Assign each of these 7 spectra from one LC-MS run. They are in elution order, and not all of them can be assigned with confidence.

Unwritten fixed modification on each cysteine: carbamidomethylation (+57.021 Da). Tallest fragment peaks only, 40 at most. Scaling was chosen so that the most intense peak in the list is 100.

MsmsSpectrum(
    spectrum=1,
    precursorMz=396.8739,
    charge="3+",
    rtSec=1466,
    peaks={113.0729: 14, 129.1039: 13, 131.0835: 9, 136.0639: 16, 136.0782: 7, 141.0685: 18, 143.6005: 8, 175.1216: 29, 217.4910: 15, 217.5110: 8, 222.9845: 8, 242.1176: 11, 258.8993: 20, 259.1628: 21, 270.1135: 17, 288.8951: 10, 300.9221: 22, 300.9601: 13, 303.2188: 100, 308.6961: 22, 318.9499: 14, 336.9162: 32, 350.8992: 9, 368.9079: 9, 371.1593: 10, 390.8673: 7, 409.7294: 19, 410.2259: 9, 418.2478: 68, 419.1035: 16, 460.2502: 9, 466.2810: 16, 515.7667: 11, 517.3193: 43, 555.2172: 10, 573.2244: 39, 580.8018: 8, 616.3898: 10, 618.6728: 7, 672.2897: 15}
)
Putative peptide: GTE[-18.0106]TSDVVDKR
Assignment confidence: weak
Alternative assignments: GT[-18.0106]ETSDVVDKR, very weak; GTET[-18.0106]SDVVDKR, very weak
Fragment assignments (best match):
  175.1216 y1
  303.2188 y2
  418.2478 y3
  517.3193 y4
  259.1628 y4(2+)
  616.3898 y5
  308.6961 y5(2+)
  409.7294 y7(2+)
  460.2502 y8(2+)
  515.7667 y9(2+)
  270.1135 b3
  371.1593 b4
  573.2244 b6
  672.2897 b7
  143.6005 y2-17(2+)
  141.0685 b2-18
  555.2172 b6-18
  131.0835 a2
  242.1176 a3
  390.8673 precursor-18(3+)

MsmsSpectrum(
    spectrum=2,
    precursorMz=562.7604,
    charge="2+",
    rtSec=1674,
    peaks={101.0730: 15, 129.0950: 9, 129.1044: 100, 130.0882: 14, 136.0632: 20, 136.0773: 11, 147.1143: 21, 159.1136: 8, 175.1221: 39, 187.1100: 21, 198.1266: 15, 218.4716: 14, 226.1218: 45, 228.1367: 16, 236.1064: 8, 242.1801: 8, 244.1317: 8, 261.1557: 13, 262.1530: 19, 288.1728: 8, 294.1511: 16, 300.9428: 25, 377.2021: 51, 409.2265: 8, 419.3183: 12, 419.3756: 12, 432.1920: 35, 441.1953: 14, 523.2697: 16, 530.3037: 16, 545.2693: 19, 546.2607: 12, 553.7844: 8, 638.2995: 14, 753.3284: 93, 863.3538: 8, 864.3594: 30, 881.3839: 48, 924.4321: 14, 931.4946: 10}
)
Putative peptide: GSVQN[+0.9840]DNFSR
Assignment confidence: very strong
Matched intensity: 50%
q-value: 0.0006
Fragment assignments:
  175.1221 y1
  262.1530 y2
  409.2265 y3
  523.2697 y4
  638.2995 y5
  753.3284 y6
  881.3839 y7
  441.1953 y7(2+)
  244.1317 b3
  863.3538 b8
  864.3594 y7-17
  432.1920 y7-18(2+)
  226.1218 b3-18
  159.1136 int(SV-28)
  187.1100 int(SV)
  228.1367 int(VQ)
  101.0730 immonium Q

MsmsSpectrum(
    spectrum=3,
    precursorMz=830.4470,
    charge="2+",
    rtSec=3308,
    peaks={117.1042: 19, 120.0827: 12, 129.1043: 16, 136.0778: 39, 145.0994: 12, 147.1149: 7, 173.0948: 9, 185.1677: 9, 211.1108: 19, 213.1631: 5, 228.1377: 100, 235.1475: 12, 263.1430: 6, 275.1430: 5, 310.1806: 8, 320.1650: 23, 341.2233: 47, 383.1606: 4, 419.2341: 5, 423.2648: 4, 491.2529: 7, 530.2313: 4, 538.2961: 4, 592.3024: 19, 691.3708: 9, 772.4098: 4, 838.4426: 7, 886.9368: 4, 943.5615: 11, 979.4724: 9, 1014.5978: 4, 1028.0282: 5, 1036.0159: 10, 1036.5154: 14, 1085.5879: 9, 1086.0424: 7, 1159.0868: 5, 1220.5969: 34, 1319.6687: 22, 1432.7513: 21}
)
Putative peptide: VQLVGDD[-18.0106]LFVTNTEK
Assignment confidence: weak
Alternative assignments: VQLVGD[-18.0106]DLFVTNTEK, weak
Fragment assignments (best match):
  147.1149 y1
  491.2529 y4
  592.3024 y5
  691.3708 y6
  838.4426 y7
  1220.5969 y11
  1319.6687 y12
  1432.7513 y13
  228.1377 b2
  341.2233 b3
  129.1043 y1-18
  211.1108 b2-17
  423.2648 b4-17
  185.1677 int(LV-28)
  213.1631 int(LV)
  383.1606 int(GDD[-18.0106]L)
  120.0827 immonium F

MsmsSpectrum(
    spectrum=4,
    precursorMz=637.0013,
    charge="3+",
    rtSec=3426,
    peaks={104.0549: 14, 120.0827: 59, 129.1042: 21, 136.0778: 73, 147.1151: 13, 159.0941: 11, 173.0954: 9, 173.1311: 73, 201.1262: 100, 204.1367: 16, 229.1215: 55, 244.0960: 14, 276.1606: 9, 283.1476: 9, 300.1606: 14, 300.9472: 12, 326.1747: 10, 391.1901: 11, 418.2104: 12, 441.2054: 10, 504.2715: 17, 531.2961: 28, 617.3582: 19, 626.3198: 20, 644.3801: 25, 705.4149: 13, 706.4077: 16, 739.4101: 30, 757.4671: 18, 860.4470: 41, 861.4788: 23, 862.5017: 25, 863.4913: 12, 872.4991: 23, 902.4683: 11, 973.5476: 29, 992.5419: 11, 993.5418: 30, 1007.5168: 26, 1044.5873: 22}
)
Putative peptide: GKDPLDIYFN[+0.9840]QLLDEK
Assignment confidence: moderate
Alternative assignments: GKDPLDIYFNQ[+0.9840]LLDEK, very weak
Fragment assignments (best match):
  147.1151 y1
  276.1606 y2
  391.1901 y3
  504.2715 y4
  617.3582 y5
  860.4470 y7
  1007.5168 y8
  626.3198 b6
  739.4101 b7
  902.4683 b8
  129.1042 y1-18
  283.1476 b3-18
  326.1747 int(DPL)
  441.2054 int(DPLD)
  120.0827 immonium F
  136.0778 immonium Y

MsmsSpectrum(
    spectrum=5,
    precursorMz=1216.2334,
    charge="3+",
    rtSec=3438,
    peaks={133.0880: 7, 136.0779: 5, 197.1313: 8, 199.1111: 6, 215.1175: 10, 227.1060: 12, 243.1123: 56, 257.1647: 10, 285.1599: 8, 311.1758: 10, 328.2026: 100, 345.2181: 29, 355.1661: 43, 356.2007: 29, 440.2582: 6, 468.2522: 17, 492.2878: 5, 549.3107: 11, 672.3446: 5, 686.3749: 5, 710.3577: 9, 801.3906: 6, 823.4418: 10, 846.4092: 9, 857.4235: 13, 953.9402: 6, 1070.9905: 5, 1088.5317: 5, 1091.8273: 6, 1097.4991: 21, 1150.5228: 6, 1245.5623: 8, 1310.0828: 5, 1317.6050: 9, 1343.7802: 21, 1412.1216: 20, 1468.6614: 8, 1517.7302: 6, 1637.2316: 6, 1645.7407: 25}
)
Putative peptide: AGGGIPEQIGFEGYEYATCQSLNDEICHGFPTK as its M+1 isotope
Assignment confidence: very strong
Matched intensity: 81%
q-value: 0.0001
Fragment assignments:
  345.2181 y3
  492.2878 y4
  549.3107 y5
  686.3749 y6
  846.4092 y7
  1088.5317 y9
  1317.6050 y11
  1517.7302 y13
  953.9402 y16(2+)
  1070.9905 y18(2+)
  1245.5623 y21(2+)
  1310.0828 y22(2+)
  1412.1216 y24(2+)
  1468.6614 y25(2+)
  1645.7407 y28(2+)
  243.1123 b4
  356.2007 b5
  710.3577 b8
  823.4418 b9
  1637.2316 y28-17(2+)
  215.1175 a4
  328.2026 a5
  199.1111 int(PT)
  227.1060 int(PE)
  285.1599 int(GGGI)
  355.1661 int(PEQ)
  468.2522 int(IPEQ)
  672.3446 int(PEQIGF)
  136.0779 immonium Y

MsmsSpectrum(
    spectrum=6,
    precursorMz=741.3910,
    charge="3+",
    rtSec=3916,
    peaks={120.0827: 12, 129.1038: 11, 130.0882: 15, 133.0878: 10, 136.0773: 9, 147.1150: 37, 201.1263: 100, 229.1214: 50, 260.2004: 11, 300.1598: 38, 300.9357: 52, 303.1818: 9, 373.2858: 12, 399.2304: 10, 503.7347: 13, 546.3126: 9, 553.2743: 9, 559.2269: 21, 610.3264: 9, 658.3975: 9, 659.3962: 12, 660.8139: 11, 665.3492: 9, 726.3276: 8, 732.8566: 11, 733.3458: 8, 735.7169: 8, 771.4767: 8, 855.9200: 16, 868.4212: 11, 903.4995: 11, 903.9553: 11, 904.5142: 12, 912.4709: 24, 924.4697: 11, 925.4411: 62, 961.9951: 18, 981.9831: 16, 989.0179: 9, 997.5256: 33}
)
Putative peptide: DIAVLVNNEVTNATLEDIIK and a calcium ion in place of two protons (+37.947 Da), position not fixed by the fragments
Assignment confidence: weak
Fragment assignments:
  147.1150 y1
  260.2004 y2
  373.2858 y3
  855.9200 y15(2+)
  912.4709 y16(2+)
  997.5256 y18(2+)
  665.3492 y18(3+)
  229.1214 b2
  300.1598 b3
  399.2304 b4
  129.1038 y1-18
  130.0882 y1-17
  903.9553 y16-17(2+)
  989.0179 y18-17(2+)
  201.1263 a2
  735.7169 precursor-17(3+)

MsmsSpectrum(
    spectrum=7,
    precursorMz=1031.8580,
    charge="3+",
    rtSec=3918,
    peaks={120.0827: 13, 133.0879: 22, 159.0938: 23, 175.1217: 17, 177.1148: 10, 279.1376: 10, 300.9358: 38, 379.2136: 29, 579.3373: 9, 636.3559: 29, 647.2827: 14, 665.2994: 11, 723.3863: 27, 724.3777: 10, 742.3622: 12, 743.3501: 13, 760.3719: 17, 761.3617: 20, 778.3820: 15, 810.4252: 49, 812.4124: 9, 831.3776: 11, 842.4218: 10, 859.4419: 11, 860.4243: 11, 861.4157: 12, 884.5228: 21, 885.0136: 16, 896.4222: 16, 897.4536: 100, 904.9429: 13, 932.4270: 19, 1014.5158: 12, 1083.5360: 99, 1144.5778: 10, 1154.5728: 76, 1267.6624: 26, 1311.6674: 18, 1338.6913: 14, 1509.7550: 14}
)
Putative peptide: STFNNTIVTLTDM[+15.9949]QGNALAWSSSGSLGFR as its M+2 isotope
Assignment confidence: strong
Matched intensity: 69%
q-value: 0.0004
Fragment assignments:
  175.1217 y1
  379.2136 y3
  579.3373 y5
  636.3559 y6
  723.3863 y7
  810.4252 y8
  897.4536 y9
  1083.5360 y10
  1154.5728 y11
  1267.6624 y12
  1338.6913 y13
  1509.7550 y15
  665.2994 b6
  778.3820 b7
  647.2827 b6-18
  760.3719 b7-18
  761.3617 b7-17
  859.4419 b8-18
  860.4243 b8-17
  120.0827 immonium F
  159.0938 immonium W

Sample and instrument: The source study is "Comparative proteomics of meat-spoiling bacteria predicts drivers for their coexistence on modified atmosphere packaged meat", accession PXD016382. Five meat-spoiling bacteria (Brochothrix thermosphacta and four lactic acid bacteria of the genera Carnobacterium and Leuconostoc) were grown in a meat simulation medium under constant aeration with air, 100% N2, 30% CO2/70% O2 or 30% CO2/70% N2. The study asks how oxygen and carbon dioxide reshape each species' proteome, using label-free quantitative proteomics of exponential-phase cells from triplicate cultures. The sample: material: bacterial cells; medium: meat simulation medium; time: exponential growth phase. The protease used was trypsin. For these measurements the instrument was Q Exactive HF-X and fragmentation was done by HCD.